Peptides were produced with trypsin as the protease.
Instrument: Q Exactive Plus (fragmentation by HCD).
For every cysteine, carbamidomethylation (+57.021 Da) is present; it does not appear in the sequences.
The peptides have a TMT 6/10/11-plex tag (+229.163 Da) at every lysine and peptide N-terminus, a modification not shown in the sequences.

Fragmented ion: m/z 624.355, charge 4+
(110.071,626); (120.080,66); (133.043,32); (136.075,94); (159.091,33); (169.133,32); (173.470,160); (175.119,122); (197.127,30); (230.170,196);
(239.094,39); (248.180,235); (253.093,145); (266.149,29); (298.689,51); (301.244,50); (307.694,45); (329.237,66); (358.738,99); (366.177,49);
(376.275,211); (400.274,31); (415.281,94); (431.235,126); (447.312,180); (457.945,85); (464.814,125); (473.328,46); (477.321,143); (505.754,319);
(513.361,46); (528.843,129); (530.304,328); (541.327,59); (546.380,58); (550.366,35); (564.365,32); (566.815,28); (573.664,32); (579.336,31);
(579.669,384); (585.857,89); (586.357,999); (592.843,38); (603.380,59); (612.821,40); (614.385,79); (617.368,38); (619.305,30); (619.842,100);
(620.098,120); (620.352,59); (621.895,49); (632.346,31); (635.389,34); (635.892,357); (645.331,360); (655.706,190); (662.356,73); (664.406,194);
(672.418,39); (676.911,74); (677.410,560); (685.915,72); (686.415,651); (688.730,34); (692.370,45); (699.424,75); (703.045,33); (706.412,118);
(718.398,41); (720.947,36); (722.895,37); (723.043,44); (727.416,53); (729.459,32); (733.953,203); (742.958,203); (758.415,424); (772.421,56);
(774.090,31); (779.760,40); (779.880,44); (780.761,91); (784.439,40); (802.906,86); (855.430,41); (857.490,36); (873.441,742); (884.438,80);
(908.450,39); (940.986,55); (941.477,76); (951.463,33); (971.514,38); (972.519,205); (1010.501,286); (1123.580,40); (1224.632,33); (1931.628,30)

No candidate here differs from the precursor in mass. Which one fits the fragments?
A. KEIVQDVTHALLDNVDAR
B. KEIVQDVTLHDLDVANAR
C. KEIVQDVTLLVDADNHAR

Option B.

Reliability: 99%
Labelled peaks: imm. H 110.071; y1 175.119; whole tag 230.170; internal HD 253.093; b2++ 358.738; internal LHD 366.177; b3++ 415.281; y4 431.235; b4++ 464.814; y9++ 505.754; b5++ 528.843; y5 530.304; b10+++ 541.327; b11+++ 579.669; b6++ 586.357; y11++ 612.821; b12+++ 617.368; parent-NH3++++ 620.098; parent-NH3++++ isotope 620.352; b7++ 635.892; y6 645.331; b13+++ 655.706; y12++ 662.356; b8-H2O++ 677.410; b8++ 686.415; b14+++ 688.730; b9-H2O++ 733.953; b9++ 742.958; y7 758.415; y8-H2O 855.430; y8 873.441; y9 1010.501; y10 1123.580; y11 1224.632